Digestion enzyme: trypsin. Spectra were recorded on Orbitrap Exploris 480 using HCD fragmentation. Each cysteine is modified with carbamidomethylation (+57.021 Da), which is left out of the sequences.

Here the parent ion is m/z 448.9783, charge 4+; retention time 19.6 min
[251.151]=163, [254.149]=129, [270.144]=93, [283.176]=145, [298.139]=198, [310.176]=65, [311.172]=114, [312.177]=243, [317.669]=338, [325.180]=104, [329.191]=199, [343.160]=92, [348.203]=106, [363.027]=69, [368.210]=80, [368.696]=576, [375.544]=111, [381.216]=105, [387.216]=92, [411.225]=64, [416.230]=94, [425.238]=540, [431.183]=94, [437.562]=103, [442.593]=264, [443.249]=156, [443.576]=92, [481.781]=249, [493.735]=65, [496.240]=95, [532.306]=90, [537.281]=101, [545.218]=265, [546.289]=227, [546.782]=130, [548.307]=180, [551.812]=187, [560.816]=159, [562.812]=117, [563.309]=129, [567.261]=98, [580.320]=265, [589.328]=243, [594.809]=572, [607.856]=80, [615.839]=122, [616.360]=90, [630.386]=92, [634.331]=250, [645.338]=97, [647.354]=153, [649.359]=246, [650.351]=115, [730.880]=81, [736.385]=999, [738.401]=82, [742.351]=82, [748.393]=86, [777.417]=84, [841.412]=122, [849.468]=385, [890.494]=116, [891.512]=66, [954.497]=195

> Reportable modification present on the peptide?
No, there is none to report.

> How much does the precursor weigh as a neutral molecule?
1791.884 Da, found by subtracting 1.00728 from the m/z and multiplying the difference by 4.

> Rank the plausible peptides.
DSIDNAGGTLISTVHHR
ID confidence: very strong, 99%
Runners-up: none

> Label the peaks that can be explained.
736.385: y6; 368.696: y6²⁺; 425.238: y7²⁺; 849.468: y7; 580.320: y11-H2O²⁺; 545.218: b5; 481.781: y8²⁺; 649.359: y5; 589.328: y11²⁺; 312.177: y2; 298.139: b3-H2O; 551.812: y10-H2O²⁺; 548.307: y4; 560.816: y10²⁺; 615.839: y12-H2O²⁺; 325.180: y5²⁺; 431.183: b4; 416.230: y7-H2O²⁺; 343.160: IDN internal; 532.306: y9²⁺

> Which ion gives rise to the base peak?
m/z 736.385 is assigned as y6, that is, the last 6 residues (STVHHR), charge 1+.

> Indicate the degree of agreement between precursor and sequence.
With a calculated m/z of 448.9789, the error comes to -1.3 ppm.

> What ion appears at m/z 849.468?
m/z 849.468 is due to y7, that is, the last 7 residues (ISTVHHR), charge 1+.

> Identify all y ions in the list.
y2, y4, y5, y6, y7, y8, y9, y10 and y11.